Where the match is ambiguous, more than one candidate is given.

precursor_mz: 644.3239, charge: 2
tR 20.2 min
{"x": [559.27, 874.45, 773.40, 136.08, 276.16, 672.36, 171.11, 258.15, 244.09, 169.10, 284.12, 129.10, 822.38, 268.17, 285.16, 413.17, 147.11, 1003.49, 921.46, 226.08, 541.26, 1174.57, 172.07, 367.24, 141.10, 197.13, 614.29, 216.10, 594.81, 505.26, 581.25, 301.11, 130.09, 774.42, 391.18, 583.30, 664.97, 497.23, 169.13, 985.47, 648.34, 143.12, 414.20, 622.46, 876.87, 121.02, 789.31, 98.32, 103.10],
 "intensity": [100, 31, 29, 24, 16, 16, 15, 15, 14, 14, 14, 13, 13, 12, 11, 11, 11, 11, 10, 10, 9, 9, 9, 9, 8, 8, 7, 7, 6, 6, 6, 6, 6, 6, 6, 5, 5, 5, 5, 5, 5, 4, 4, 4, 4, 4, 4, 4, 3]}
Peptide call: LGNETTLPADEK (99%)
Elemental formula: C54H90N14O22
Precursor error: -1.7 ppm
Share of listed intensity explained: 72%
Protein: Synapse-associated protein of 47 kDa-like isoform X1 (LOC103514459, A0A1S4EI98)
Location: 33-44
Organism: Diaphorina citri
Precursor neutral mass: 1286.633 Da
Residues whose order the peaks leave open: P8-A9
Peaks accounted for: y1-H2O at 129.10; y1-NH3 at 130.09; internal PA-CO at 141.10; a2 at 143.12; y1 at 147.11; internal PA at 169.10; b2 at 171.11; internal GN at 172.07; internal NE-CO at 216.10; internal NE-H2O at 226.08; internal NE at 244.09; y2-H2O at 258.15; y2 at 276.16; internal PAD at 284.12; b3 at 285.16; internal GNE at 301.11; y3 at 391.18; internal PADE at 413.17; b4 at 414.20; b5-H2O at 497.23; y5-H2O at 541.26; y5 at 559.27; y6 at 672.36; y7 at 773.40; y8 at 874.45; y9 at 1003.49; y11 at 1174.57

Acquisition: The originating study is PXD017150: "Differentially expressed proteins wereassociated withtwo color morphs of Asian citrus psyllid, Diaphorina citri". Taxonomy: Diaphorina citri. Whole psyllids cryoground, TCA/acetone precipitation, urea/TEAB resuspension, DTT reduction, MMTS alkylation, trypsin digestion, MCX SPE cleanup; LC-MS/MS on a Q Exactive. Proteins were subjected to digestion with trypsin. Recorded on Q Exactive.